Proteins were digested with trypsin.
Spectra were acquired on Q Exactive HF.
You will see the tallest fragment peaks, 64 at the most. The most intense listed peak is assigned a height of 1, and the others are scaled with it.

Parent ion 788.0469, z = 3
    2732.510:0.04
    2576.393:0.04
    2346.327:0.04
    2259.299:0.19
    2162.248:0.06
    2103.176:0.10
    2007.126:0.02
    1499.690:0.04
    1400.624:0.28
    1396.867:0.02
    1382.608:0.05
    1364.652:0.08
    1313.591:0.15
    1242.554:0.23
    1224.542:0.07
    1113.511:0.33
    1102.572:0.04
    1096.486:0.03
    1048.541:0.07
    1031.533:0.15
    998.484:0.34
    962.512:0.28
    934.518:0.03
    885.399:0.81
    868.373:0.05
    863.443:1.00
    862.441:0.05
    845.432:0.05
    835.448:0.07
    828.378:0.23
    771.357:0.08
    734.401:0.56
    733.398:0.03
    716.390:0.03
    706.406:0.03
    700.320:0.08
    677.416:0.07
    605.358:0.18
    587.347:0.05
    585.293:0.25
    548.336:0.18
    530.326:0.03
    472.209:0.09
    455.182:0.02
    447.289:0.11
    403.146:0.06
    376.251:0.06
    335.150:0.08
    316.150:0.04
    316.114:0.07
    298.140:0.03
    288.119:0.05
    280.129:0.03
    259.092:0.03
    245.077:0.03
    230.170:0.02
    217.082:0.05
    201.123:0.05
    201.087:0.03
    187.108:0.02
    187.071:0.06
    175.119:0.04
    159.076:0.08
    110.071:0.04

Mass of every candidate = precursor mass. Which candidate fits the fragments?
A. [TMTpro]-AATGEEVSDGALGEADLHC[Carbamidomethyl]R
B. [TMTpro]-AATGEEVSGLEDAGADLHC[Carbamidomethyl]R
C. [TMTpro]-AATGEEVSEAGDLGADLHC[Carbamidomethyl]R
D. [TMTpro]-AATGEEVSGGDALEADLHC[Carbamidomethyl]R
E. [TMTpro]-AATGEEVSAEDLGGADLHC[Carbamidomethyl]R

E ([TMTpro]-AATGEEVSAEDLGGADLHC[Carbamidomethyl]R).

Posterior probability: 0.99
Peak annotations: 110.071 -> H immonium, 159.076 -> internal TG, 175.119 -> y1, 187.071 -> internal GE, 187.108 -> internal VS, 201.087 -> internal AE, 217.082 -> internal ED-CO, 245.077 -> internal ED, 259.092 -> internal EE, 288.119 -> internal TGE, 298.140 -> internal EVS-H2O, 316.114 -> internal GEE, 316.150 -> internal EVS, 335.150 -> y2, 376.251 -> b1, 403.146 -> internal SAED, 447.289 -> b2, 455.182 -> y3-NH3, 472.209 -> y3, 530.326 -> b3-H2O, 548.336 -> b3, 585.293 -> y4, 587.347 -> b4-H2O, 605.358 -> b4, 700.320 -> y5, 706.406 -> a5, 716.390 -> b5-H2O, 734.401 -> b5, 771.357 -> y6, 828.378 -> y7, 835.448 -> a6, 845.432 -> b6-H2O, 863.443 -> b6, 868.373 -> y8-NH3, 885.399 -> y8, 934.518 -> a7, 962.512 -> b7, 998.484 -> y9, 1031.533 -> b8-H2O, 1096.486 -> y10-NH3, 1102.572 -> b9-H2O, 1113.511 -> y10, 1224.542 -> y11-H2O, 1242.554 -> y11, 1313.591 -> y12, 1364.652 -> b11, 1382.608 -> y13-H2O, 1400.624 -> y13, 1499.690 -> y14